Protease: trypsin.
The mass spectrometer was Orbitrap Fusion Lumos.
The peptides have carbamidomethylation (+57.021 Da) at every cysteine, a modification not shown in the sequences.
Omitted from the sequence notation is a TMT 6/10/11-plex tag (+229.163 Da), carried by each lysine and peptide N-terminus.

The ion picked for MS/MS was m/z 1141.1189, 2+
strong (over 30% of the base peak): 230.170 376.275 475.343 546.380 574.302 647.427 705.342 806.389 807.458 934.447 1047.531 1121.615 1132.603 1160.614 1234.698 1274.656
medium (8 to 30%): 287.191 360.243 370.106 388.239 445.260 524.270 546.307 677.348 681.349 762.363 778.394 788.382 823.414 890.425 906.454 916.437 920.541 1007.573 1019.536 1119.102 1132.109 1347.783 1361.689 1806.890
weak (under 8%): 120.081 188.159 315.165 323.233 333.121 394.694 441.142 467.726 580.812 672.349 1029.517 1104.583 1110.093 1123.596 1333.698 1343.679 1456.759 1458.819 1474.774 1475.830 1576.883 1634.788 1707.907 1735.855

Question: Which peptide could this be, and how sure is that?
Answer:
- GTGEMTQLLNSLCTAVK	almost certain

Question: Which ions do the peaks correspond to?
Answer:
| m/z | ion |
|---|---|
| 376.275 | y1 |
| 475.343 | y2 |
| 546.380 | y3 |
| 647.427 | y4 |
| 807.458 | y5 |
| 920.541 | y6 |
| 1007.573 | y7 |
| 1121.615 | y8 |
| 1234.698 | y9 |
| 1347.783 | y10 |
| 1475.830 | y11 |
| 1576.883 | y12 |
| 287.191 | b1 |
| 388.239 | b2 |
| 445.260 | b3 |
| 574.302 | b4 |
| 705.342 | b5 |
| 806.389 | b6 |
| 934.447 | b7 |
| 1047.531 | b8 |
| 1160.614 | b9 |
| 1274.656 | b10 |
| 1361.689 | b11 |
| 1474.774 | b12 |
| 1735.855 | b14 |
| 1806.890 | b15 |
| 1104.583 | y8-NH3 |
| 1458.819 | y11-NH3 |
| 788.382 | b6-H2O |
| 916.437 | b7-H2O |
| 1029.517 | b8-H2O |
| 1343.679 | b11-H2O |
| 1456.759 | b12-H2O |
| 360.243 | a2 |
| 546.307 | a4 |
| 677.348 | a5 |
| 778.394 | a6 |
| 906.454 | a7 |
| 1019.536 | a8 |
| 1333.698 | a11 |
| 1132.109 | prec-H2O²⁺ |
| 1132.603 | prec-NH3²⁺ |
| 315.165 | int. LNS |
| 333.121 | int. CTA |
| 230.170 | tag ion |

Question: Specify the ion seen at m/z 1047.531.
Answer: m/z 1047.531: b8, the first 8 residues (GTGEMTQL), charge 1+.

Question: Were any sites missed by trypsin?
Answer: Zero missed sites.

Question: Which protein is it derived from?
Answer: Fructose-1,6-bisphosphatase 1 (FBP1, A0ABI7WF20), residues 27 to 43.